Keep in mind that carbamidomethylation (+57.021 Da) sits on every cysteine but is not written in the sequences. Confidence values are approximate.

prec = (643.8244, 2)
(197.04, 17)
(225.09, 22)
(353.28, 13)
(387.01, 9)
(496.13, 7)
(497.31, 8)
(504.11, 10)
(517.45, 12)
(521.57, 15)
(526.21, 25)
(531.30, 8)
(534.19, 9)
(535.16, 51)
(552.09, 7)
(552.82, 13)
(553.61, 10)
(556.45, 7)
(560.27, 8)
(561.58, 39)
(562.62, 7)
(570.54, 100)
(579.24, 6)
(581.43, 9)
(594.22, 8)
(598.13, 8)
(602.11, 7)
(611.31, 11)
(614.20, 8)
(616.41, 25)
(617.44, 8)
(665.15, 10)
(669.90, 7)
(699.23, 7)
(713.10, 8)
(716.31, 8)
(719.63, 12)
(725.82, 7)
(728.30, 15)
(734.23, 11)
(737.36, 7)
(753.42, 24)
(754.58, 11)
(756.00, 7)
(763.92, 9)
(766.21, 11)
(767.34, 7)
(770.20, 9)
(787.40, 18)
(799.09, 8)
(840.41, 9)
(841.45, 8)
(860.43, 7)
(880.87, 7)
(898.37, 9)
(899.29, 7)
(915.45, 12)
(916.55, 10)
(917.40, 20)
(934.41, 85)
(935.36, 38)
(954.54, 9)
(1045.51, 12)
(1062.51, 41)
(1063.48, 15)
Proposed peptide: (+26)-VVKPATMSNNAE (confidence 0.85)
Theoretical neutral mass: 1285.6336 Da; Backbone bonds with an ion: 10 of 11; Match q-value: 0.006; From protein: Glutamyl endopeptidase (sspA, P0C1U8); Neutral mass: 1285.634 Da
What each peak is: y5 (534.19), y6 (665.15), y7 (766.21), y9 (934.41), y10 (1062.51), y11(2+) (581.43), b2 (225.09), b3 (353.28), b7 (753.42), b8 (840.41), b9 (954.54), b10(2+) (535.16), b11(2+) (570.54), y9-NH3 (917.40), y10-NH3 (1045.51), b7 isotope (754.58), y7 isotope (767.34), y9 isotope (935.36), y10 isotope (1063.48)

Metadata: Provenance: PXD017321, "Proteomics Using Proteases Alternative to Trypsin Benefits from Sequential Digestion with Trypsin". Material from Schizosaccharomyces pombe OY26 was analysed. The sample: strain: oy26; material: whole cell lysate; extract: in-gel digest with GluC. The enzyme used for digestion was Glu-C. Precursors were fragmented using CID; instrument: LTQ Orbitrap Elite. Fragment m/z values are accurate only to about 0.5.